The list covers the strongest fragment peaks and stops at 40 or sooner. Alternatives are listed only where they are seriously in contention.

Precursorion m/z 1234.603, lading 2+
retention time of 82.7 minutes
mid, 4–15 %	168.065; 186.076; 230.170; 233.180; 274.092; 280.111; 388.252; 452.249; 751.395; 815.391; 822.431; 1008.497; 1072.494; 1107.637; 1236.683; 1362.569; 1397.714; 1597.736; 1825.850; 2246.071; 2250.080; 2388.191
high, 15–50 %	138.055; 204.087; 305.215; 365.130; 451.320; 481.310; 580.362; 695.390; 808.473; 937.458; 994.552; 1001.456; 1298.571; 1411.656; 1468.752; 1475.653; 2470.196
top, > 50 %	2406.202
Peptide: [TMTpro]-M[Oxidation]FSEADAC[Carbamidomethyl]ELWIDEK[TMTpro]
Conf.: very strong, 99%
Modified residues: a TMTpro tag on the N-terminus, oxidation on M1, carbamidomethylation on C8 and a TMTpro tag on K15; Calculated monoisotopic mass: 2467.1896 Da; Bonds covered: 11 of 14; From protein: Spectrin beta chain (Sptbn1, A6JQC5); Location: 854-868; Taxon: Rattus norvegicus; Measured neutral mass: 2467.191 Da; Order not shown by the fragments: F2-E4, A5-D6
Fragment ions:
mz,ion
695.390,y(3)
580.362,y(2)
451.320,y(1)
994.552,y(5)
808.473,y(4)
937.458,b(6)-CH4SO
305.215,tag ion
1001.456,b(6)
1008.497,b(7)-CH4SO
1107.637,y(6)
751.395,b(4)-CH4SO
815.391,b(4)
452.249,b(1)
1072.494,b(7)
1236.683,y(7)
822.431,b(5)-CH4SO

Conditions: Sample origin: Rattus norvegicus. Sample details: material: hippocampus; time: young adult (8 weeks old at start); tmt mix: ethanol gavage and water gavage rats; fraction: 15. Protease used: trypsin. Spectra were acquired on Q Exactive HF.